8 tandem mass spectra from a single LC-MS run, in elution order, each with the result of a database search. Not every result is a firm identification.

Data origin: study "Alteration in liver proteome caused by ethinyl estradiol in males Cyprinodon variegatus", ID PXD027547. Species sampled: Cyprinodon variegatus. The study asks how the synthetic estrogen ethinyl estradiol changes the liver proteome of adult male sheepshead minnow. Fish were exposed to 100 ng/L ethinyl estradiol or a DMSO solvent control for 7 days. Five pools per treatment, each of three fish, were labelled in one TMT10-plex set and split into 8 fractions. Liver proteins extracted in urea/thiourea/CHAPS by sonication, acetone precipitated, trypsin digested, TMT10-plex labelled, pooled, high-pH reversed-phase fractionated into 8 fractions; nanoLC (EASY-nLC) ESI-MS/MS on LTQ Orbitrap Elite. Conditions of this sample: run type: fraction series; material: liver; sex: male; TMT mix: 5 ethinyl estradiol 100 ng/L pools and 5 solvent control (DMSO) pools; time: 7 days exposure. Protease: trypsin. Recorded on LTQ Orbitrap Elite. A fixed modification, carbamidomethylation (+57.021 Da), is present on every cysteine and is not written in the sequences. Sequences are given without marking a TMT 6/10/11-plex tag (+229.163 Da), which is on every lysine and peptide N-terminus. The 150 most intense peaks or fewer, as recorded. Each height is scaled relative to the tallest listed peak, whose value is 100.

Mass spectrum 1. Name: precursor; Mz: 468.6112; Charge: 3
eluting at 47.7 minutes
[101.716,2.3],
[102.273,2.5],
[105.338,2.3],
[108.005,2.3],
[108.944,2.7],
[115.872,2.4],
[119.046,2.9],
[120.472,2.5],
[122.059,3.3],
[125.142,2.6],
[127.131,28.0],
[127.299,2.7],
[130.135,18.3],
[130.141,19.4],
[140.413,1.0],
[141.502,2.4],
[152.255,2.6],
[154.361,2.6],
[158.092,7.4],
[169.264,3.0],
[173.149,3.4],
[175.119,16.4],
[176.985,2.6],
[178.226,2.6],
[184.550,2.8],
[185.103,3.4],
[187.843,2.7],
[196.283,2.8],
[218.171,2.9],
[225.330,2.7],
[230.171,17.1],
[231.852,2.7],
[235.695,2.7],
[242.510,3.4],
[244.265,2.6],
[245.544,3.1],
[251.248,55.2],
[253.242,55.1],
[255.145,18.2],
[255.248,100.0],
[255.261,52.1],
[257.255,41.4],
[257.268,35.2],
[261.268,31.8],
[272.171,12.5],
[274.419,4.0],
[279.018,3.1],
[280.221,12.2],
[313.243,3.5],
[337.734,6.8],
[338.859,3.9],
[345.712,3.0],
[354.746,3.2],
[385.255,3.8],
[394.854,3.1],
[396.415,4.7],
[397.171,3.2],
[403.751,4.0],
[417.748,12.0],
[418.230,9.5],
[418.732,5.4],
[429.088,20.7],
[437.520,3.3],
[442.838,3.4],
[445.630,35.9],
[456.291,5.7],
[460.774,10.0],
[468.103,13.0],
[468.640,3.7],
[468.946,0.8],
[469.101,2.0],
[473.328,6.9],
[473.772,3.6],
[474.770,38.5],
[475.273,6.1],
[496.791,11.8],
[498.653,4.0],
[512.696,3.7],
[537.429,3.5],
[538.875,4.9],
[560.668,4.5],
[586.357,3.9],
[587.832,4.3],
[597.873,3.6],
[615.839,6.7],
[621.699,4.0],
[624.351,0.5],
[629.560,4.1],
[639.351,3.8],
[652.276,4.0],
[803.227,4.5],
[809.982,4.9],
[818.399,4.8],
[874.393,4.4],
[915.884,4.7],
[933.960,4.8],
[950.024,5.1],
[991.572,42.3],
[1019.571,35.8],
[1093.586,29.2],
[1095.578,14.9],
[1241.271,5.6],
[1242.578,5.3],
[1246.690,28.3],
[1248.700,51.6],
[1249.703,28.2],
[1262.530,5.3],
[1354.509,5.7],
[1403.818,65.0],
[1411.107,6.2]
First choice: KSCNALPR (high)
Theoretical neutral mass: 1402.8120 Da
Explained intensity: 28%
Cleavages seen: 6 of 7
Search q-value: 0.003
Protein match: glutamine--fructose-6-phosphate transaminase (isomerizing) (A0A3Q2FRW6)
Neutral mass: 1402.812 Da
Ion assignments:
175.119 → y1
272.171 → y2
385.255 → y3
456.291 → y4
337.734 → b2²⁺
417.748 → b3²⁺
474.770 → b4²⁺
1019.571 → b5
158.092 → y1-NH3
255.145 → y2-NH3
991.572 → a5
1403.818 → prec
230.171 → tag ion
127.131 → tag reporter
130.135 → tag reporter
130.141 → tag reporter
475.273 → b4²⁺ iso1

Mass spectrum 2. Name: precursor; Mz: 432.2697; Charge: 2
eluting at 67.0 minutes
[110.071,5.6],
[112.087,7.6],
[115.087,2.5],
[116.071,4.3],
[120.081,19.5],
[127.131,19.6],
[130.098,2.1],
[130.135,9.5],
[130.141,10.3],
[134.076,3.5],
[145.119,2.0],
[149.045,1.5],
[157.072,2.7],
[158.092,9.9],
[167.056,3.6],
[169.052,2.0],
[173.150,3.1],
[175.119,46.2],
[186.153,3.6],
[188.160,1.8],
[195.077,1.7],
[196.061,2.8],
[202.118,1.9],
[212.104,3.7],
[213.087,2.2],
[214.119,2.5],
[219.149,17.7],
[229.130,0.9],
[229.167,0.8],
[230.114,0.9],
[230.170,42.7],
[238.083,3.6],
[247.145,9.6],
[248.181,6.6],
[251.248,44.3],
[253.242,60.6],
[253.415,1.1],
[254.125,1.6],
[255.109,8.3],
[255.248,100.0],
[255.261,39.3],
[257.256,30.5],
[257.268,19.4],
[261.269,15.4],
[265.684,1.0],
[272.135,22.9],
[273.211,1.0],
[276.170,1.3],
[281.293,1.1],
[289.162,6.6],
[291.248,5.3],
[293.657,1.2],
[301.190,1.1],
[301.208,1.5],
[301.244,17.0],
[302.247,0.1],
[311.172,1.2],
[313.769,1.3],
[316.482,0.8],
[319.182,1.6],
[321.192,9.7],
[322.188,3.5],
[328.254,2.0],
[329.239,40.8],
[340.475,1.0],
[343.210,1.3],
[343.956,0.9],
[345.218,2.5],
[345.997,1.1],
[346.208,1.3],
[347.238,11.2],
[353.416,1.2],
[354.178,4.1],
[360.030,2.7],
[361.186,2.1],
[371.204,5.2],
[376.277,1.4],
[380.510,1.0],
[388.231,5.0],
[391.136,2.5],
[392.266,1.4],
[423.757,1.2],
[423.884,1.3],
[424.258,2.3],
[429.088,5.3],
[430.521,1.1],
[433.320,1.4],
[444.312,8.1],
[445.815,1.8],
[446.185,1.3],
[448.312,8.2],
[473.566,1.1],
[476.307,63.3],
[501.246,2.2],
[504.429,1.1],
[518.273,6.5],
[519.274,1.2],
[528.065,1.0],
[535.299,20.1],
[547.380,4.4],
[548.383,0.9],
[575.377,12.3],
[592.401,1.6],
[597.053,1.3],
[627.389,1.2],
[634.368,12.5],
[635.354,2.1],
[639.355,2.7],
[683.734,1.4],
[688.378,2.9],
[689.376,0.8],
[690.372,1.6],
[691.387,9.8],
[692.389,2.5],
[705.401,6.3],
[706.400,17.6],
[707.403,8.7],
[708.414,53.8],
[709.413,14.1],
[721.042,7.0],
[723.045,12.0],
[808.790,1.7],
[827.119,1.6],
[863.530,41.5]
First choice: unidentified
Neutral mass: 862.525 Da

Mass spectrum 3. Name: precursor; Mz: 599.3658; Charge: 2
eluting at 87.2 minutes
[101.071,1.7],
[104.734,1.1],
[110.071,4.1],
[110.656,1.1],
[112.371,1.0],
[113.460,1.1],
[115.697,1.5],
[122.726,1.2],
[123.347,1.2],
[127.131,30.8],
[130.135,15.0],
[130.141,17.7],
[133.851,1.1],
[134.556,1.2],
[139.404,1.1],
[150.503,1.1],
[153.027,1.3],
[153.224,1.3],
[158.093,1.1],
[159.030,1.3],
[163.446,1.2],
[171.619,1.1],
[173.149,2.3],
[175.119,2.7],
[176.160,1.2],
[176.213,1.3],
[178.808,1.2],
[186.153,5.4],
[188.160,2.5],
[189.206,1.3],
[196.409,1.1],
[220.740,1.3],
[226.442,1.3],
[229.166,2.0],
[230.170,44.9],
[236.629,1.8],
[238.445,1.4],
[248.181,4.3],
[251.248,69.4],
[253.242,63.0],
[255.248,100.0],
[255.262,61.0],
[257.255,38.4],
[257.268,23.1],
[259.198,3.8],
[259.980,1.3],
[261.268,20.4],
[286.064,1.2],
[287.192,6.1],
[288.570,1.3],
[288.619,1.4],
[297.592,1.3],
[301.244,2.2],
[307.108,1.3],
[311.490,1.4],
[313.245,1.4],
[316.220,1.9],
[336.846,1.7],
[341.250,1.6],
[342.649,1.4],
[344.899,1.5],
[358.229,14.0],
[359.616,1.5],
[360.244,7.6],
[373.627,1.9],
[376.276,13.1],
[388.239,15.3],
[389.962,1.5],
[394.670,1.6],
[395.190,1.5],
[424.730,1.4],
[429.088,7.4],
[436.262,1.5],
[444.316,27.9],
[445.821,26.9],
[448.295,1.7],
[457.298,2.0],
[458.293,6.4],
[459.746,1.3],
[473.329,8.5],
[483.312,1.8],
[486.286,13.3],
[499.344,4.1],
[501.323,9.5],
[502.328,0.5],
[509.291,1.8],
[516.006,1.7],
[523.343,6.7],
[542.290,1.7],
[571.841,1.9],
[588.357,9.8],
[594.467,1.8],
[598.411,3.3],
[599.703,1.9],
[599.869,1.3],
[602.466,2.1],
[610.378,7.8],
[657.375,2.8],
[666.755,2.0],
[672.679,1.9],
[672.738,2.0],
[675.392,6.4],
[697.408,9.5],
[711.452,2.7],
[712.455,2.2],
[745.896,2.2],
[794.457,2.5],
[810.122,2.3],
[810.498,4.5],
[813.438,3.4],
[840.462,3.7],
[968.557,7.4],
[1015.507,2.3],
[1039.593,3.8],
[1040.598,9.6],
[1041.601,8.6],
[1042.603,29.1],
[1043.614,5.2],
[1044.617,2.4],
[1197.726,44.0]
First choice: GTISSFK (moderate)
Neutral mass: 1196.717 Da
Ion assignments:
376.276 → y1
523.343 → y2
610.378 → y3
697.408 → y4
810.498 → y5
287.192 → b1
388.239 → b2
501.323 → b3
588.357 → b4
675.392 → b5
483.312 → b3-H2O
657.375 → b5-H2O
259.198 → a1
360.244 → a2
473.329 → a3
1197.726 → prec
230.170 → tag ion
127.131 → tag reporter
130.135 → tag reporter
130.141 → tag reporter
502.328 → b3 iso1

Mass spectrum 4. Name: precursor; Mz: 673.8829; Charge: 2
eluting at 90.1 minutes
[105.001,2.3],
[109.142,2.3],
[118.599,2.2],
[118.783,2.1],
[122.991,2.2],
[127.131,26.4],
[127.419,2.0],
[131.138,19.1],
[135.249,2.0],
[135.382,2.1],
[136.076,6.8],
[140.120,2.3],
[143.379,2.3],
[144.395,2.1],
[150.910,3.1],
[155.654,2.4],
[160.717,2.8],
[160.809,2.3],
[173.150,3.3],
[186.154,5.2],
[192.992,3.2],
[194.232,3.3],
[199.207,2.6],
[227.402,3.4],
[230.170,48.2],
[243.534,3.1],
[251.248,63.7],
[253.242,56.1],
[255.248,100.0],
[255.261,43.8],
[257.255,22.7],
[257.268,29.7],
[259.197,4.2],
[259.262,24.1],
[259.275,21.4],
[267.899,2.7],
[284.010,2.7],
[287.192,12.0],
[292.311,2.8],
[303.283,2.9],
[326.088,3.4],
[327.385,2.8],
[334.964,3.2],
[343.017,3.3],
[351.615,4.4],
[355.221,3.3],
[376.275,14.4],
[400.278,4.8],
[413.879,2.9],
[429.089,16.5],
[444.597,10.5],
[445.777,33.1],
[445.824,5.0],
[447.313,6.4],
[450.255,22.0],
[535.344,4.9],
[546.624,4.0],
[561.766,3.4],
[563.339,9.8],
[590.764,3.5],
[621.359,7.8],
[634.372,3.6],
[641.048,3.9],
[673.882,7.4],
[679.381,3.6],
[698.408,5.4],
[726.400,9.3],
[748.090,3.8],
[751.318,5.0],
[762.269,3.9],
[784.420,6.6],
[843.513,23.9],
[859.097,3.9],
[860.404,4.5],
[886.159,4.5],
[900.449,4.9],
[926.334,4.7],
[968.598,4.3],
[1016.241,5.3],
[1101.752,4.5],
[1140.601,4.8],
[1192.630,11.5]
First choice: none found
Neutral mass: 1345.751 Da

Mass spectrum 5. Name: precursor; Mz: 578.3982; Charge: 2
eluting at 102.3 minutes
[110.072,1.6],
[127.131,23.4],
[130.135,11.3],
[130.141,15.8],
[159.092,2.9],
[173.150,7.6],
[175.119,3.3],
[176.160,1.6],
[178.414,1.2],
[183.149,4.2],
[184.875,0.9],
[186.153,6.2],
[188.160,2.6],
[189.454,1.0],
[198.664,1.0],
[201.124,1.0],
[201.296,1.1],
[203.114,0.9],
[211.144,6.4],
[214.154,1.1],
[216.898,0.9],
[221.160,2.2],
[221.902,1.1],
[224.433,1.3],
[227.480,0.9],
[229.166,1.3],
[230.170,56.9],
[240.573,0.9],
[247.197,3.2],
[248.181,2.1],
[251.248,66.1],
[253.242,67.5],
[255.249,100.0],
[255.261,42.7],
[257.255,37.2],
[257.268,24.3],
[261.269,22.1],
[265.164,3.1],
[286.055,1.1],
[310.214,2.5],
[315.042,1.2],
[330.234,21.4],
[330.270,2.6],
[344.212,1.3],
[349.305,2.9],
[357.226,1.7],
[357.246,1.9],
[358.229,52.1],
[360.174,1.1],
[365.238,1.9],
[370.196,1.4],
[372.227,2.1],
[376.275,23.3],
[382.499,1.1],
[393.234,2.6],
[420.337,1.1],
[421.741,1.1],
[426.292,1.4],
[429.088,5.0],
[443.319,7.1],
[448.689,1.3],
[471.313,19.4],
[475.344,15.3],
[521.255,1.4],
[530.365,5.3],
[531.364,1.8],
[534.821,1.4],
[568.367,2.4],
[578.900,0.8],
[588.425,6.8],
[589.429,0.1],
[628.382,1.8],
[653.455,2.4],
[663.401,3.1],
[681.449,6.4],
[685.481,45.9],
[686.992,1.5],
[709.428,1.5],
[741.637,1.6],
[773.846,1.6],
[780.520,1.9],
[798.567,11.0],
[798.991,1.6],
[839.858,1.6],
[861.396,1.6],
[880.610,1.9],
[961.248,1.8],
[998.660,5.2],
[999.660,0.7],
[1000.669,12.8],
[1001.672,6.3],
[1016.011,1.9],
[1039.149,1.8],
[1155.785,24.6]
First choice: LAGPLVK (very low)
Neutral mass: 1154.782 Da
Ion assignments:
376.275 → y1
475.344 → y2
588.425 → y3
685.481 → y4
471.313 → b3
568.367 → b4
681.449 → b5
780.520 → b6
443.319 → a3
653.455 → a5
1155.785 → prec
230.170 → tag ion
127.131 → tag reporter
130.135 → tag reporter
130.141 → tag reporter
589.429 → y3 iso1

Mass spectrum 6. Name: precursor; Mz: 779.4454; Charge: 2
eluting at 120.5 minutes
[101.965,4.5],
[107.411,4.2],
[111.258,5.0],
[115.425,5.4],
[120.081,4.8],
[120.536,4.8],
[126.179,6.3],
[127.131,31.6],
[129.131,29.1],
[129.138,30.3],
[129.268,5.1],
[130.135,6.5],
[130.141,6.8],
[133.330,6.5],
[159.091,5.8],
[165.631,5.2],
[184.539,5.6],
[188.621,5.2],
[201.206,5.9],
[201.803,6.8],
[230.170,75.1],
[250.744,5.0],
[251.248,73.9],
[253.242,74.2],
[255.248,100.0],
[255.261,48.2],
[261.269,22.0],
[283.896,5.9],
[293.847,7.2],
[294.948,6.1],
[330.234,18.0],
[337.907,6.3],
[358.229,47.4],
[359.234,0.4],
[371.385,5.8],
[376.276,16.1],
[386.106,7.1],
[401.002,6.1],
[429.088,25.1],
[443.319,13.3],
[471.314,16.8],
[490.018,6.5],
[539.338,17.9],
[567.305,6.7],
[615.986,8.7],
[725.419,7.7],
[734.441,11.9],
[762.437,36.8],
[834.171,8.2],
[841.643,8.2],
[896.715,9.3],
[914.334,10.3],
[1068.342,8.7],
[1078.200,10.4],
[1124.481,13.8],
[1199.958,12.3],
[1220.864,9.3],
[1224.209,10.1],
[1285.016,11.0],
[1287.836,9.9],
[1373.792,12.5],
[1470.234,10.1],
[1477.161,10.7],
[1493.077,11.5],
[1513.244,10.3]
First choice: QLYQAWYK (moderate)
Neutral mass: 1556.876 Da
Ion assignments:
376.276 → y1
539.338 → y2
725.419 → y3
358.229 → b1
471.314 → b2
762.437 → b4
330.234 → a1
443.319 → a2
734.441 → a4
159.091 → imm W
230.170 → tag ion
127.131 → tag reporter
129.131 → tag reporter
129.138 → tag reporter
130.135 → tag reporter
130.141 → tag reporter
359.234 → b1 iso1

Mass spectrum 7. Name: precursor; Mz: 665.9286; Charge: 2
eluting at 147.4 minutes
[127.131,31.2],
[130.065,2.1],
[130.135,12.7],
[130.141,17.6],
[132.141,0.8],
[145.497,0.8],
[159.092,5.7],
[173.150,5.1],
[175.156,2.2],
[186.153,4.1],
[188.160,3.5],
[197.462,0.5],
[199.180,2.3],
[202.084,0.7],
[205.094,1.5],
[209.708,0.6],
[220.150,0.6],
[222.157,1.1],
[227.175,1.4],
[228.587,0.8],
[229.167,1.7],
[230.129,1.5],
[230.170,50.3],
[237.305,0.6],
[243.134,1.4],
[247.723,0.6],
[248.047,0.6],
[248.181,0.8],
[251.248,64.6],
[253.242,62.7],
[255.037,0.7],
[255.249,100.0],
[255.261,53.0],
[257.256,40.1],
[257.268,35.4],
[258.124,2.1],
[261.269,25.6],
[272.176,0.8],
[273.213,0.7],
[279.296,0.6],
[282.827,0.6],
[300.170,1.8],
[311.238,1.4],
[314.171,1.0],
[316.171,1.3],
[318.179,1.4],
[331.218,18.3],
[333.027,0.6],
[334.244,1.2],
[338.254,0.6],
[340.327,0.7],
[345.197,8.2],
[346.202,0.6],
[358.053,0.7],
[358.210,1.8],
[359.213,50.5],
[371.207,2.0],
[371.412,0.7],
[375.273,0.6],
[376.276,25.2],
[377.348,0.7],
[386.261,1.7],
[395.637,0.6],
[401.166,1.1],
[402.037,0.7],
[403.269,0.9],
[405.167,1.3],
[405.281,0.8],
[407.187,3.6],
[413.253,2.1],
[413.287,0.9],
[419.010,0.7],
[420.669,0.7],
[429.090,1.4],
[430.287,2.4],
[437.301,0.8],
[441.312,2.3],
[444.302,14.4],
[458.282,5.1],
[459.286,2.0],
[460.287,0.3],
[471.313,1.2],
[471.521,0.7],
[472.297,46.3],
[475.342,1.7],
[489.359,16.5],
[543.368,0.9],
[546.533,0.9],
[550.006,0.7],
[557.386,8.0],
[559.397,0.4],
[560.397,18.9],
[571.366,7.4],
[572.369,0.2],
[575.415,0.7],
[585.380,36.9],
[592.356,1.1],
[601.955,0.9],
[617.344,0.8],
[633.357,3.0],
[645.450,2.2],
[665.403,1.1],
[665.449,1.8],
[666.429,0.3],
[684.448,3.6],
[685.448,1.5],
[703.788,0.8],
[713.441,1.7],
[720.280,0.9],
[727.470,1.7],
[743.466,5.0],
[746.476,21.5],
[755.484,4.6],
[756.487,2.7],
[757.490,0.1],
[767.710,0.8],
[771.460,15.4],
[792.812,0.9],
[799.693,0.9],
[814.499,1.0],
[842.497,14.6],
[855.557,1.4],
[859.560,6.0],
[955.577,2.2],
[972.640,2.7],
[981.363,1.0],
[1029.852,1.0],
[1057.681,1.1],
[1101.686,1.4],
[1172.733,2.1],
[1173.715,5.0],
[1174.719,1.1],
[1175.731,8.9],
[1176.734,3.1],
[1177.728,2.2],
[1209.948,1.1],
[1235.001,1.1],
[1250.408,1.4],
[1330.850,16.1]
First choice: ELIWALK (moderate)
Neutral mass: 1329.843 Da
Ion assignments:
376.276 → y1
489.359 → y2
560.397 → y3
746.476 → y4
859.560 → y5
430.287 → y5²⁺
972.640 → y6
359.213 → b1
472.297 → b2
585.380 → b3
771.460 → b4
842.497 → b5
955.577 → b6
543.368 → y3-NH3
331.218 → a1
444.302 → a2
557.386 → a3
743.466 → a4
814.499 → a5
1330.850 → prec
371.207 → int IWA
413.253 → int LIW
159.092 → imm W
230.170 → tag ion
127.131 → tag reporter
130.135 → tag reporter
130.141 → tag reporter
Apparently also in the isolation window: DLLLAVVK, charge 2, m/z 664.95; its peaks: b2 458.282, y2 475.342, b3 571.366, y4 645.450, b4 684.448, b5 755.484

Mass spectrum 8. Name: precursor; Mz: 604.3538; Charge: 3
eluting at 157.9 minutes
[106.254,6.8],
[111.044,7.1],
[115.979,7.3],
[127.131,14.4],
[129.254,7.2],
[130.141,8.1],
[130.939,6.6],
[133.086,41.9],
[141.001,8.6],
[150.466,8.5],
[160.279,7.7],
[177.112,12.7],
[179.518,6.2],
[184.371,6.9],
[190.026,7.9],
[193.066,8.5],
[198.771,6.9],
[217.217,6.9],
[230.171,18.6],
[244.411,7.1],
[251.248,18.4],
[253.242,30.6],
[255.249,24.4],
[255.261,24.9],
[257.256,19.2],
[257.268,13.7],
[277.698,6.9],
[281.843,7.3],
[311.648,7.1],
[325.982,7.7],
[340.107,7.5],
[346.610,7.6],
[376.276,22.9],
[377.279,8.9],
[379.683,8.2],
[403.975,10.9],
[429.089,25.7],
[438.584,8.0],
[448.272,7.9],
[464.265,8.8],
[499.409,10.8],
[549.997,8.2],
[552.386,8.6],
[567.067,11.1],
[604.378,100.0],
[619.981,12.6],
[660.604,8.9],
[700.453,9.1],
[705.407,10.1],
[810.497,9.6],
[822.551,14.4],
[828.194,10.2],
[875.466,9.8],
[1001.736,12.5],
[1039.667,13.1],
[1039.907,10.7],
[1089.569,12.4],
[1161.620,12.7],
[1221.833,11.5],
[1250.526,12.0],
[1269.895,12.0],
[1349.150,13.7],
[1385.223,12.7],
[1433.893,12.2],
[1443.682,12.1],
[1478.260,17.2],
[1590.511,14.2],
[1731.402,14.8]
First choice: unknown
Neutral mass: 1810.040 Da